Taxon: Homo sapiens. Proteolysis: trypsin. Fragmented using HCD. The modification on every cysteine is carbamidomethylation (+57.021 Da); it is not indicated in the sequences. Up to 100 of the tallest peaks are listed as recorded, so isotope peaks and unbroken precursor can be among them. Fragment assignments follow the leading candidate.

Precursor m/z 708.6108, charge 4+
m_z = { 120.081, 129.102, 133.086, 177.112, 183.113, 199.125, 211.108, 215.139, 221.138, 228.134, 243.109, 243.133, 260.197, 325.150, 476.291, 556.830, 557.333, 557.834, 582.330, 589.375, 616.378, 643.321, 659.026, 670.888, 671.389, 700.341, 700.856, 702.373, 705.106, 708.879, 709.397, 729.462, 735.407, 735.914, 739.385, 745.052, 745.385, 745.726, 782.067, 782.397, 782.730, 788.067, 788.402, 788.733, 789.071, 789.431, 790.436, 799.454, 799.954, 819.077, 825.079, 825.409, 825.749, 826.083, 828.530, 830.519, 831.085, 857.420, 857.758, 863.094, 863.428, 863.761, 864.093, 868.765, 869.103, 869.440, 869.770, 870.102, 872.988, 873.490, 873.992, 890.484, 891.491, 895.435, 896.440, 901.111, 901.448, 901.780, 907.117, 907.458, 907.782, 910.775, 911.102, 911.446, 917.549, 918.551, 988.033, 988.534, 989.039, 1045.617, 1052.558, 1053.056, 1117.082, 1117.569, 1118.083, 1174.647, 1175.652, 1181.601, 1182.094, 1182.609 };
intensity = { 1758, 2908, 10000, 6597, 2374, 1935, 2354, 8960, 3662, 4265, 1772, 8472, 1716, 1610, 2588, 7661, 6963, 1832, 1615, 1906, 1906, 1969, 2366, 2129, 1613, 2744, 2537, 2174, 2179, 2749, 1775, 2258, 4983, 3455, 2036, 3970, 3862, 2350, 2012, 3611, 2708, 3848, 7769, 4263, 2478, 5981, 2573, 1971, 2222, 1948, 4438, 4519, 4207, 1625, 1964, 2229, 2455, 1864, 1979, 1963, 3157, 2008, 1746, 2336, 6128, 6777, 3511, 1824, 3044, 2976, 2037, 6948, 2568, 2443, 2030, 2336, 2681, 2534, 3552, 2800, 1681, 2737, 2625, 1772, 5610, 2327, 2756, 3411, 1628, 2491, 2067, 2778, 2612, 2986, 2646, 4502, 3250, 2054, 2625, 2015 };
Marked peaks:
556.830 → y10(2+)
670.888 → y12(2+) +LD
735.407 → y13(2+) +E
799.454 → y14(2+) +K
872.988 → y15(2+) +F
582.330 → y15(3+)
988.033 → y17(2+) +TE
659.026 → y17(3+)
1052.558 → y18(2+) +E
1117.082 → y19(2+) +E
745.052 → y19(3+)
1181.601 → y20(2+) +E
788.067 → y20(3+)
868.765 → y22(3+) +NQ
228.134 → b2 +LN
211.108 → b2-17
325.150 → b3-17
120.081 → immonium F
557.333 → y10(2+) iso1
557.834 → y10(2+) iso2
671.389 → y12(2+) iso1
735.914 → y13(2+) iso1
745.385 → y19(3+) iso1
745.726 → y19(3+) iso2
788.402 → y20(3+) iso1
788.733 → y20(3+) iso2
789.071 → y20(3+) iso3
799.954 → y14(2+) iso1
869.103 → y22(3+) iso1
869.440 → y22(3+) iso2
869.770 → y22(3+) iso3
873.490 → y15(2+) iso1
873.992 → y15(2+) iso2
988.534 → y17(2+) iso1
989.039 → y17(2+) iso2
1053.056 → y18(2+) iso1
1182.094 → y20(2+) iso1
Peptide candidates:
  LNNQEEETEFKELDGLREALANLR 99%
PTMs: none | Error: +1.5 ppm | Intensity explained: 39% | Source protein: Coiled-coil domain-containing protein 89 (CCDC89, Q8N998) | Protein positions: 30-53